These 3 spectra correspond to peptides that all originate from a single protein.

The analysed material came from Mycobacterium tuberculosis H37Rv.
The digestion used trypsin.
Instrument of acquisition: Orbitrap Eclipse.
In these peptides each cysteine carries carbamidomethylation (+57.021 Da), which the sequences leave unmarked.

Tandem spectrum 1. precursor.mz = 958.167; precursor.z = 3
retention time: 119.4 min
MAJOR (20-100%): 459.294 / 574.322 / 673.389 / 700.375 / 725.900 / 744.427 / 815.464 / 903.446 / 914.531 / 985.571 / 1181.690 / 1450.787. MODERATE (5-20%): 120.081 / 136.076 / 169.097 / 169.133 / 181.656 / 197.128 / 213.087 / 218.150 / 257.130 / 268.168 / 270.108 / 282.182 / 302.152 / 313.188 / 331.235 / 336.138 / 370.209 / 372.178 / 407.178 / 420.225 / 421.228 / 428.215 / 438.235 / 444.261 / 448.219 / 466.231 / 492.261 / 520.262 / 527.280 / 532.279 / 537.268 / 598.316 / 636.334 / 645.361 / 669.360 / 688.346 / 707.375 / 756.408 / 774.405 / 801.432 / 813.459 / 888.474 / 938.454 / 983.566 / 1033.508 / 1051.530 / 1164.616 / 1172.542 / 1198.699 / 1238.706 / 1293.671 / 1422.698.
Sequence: LGMFAPALSYLEEPDGPVAVAAVDGALAK (prob. 99%)
Identified fragments: y2 at 218.150, y3 at 331.235, y5 at 459.294, y6 at 574.322, y7 at 673.389, y8 at 744.427, y9 at 815.464, y10 at 914.531, y11 at 985.571, y13 at 1181.690, y14 at 1238.706, y16 at 1450.787, y16^2 at 725.900, b3 at 302.152, b5 at 520.262, b7 at 688.346, b8 at 801.432, b9 at 888.474, b10 at 1051.530, b11 at 1164.616, b13 at 1422.698, int. AP at 169.097, int. PV-CO at 169.133, int. PV at 197.128, int. PD at 213.087, int. PVA at 268.168, int. PDG at 270.108, int. PAL at 282.182, int. AVAA at 313.188, int. GMF at 336.138, int. LEE at 372.178, int. GMFA at 407.178, int. PDGPV at 466.231, int. PALSY at 532.279, int. PDGPVA at 537.268, int. PALSYL at 645.361, imm F at 120.081, imm Y at 136.076

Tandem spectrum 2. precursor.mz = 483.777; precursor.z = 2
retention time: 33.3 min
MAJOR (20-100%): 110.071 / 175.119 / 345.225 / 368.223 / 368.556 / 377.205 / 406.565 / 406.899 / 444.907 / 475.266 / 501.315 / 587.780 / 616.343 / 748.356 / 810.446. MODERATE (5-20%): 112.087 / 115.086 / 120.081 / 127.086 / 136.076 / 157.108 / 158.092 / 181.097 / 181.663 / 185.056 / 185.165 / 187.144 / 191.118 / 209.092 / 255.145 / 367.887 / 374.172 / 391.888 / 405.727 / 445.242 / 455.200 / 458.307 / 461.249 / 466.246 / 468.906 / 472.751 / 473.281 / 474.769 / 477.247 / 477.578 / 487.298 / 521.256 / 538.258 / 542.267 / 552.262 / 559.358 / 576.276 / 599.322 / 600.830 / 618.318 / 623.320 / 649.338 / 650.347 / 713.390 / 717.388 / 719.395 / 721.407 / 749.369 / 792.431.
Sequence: RPPDLAAAR (prob. 99%)
Identified fragments: y1 at 175.119, y5 at 501.315, y6 at 616.343, y7 at 713.390, y8 at 810.446, y8^2 at 405.727, b4 at 466.246, b7 at 721.407, b8 at 792.431, y1-H2O at 157.108, y1-NH3 at 158.092, y6-NH3 at 599.322, precursor-H2O^2 at 474.769, precursor-NH3^2 at 475.266, imm R-NH3 at 112.087

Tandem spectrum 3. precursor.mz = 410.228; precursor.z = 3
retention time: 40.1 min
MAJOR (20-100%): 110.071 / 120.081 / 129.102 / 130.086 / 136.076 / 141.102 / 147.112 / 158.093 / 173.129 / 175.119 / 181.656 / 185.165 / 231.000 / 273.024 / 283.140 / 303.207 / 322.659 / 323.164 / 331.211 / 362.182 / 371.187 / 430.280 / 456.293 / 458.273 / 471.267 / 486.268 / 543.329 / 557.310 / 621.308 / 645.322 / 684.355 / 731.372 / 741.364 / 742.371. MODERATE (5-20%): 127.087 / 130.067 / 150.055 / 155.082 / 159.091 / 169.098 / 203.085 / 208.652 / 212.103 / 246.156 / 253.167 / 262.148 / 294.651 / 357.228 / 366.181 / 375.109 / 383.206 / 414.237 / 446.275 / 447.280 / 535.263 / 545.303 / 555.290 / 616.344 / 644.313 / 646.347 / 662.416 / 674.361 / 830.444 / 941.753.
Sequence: VNGKVDADVVGR (prob. 99%)
Identified fragments: y1 at 175.119, y3 at 331.211, y4 at 430.280, y5 at 545.303, y6 at 616.344, y7 at 731.372, y7^2 at 366.181, y8 at 830.444, y1-NH3 at 158.093, y9-NH3^2 at 471.267

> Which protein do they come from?
ESX-3 secretion system protein EccA3 (eccA3, P9WPI3).

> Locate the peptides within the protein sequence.
VNGKVDADVVGR (29-40), RPPDLAAAR (57-65), LGMFAPALSYLEEPDGPVAVAAVDGALAK (226-254).

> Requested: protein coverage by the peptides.
The peptides cover 50 of the 631 residues, i.e. 8%.